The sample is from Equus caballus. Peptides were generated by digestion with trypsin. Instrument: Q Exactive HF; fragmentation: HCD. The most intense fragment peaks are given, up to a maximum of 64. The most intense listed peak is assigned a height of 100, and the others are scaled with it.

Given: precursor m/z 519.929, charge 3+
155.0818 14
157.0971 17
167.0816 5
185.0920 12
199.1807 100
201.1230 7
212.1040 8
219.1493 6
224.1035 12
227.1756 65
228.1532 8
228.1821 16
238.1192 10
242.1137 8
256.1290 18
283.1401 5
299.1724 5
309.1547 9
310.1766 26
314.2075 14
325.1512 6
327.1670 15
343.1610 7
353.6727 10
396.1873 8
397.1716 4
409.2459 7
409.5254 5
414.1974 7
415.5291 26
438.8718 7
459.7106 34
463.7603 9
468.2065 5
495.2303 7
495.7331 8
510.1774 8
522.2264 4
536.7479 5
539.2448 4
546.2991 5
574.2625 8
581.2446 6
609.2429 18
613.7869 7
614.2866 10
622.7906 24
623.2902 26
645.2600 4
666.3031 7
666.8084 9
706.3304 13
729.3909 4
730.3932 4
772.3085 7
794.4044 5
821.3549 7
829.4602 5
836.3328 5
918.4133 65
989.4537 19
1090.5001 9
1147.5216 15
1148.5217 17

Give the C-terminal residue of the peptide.
Lysine, symbol K.

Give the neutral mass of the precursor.
By the relation M = (m/z − 1.00728) × 3, M is 1556.765 Da.

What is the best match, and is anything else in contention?
LLSPGTAPDC[+57.0215]HVYK, near certain

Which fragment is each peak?
internal PG	155.0818
internal SP-CO	157.0971
internal SP-H2O	167.0816
internal SP	185.0920
a2	199.1807
internal LS	201.1230
internal SPG-H2O	224.1035
b2	227.1756
internal PGT-H2O	238.1192
internal SPG	242.1137
internal PGT	256.1290
y2	310.1766
b3	314.2075
internal PGTA	327.1670
internal SPGT	343.1610
y5^2	353.6727
y3	409.2459
y11^3	415.5291
y7^2	459.7106
y8^2	495.2303
y8^2 isotope	495.7331
internal PDC[+57.0215]H	510.1774
y9-H2O^2	536.7479
internal PGTAPD	539.2448
y4	546.2991
y10^2	574.2625
internal PDC[+57.0215]HV	609.2429
y11-H2O^2	613.7869
y11-H2O^2 isotope	614.2866
y11^2	622.7906
y11^2 isotope	623.2902
y12^2	666.3031
y12^2 isotope	666.8084
y5	706.3304
internal PDC[+57.0215]HVY	772.3085
y6	821.3549
y7	918.4133
y8	989.4537
y9	1090.5001
y10	1147.5216
y10 isotope	1148.5217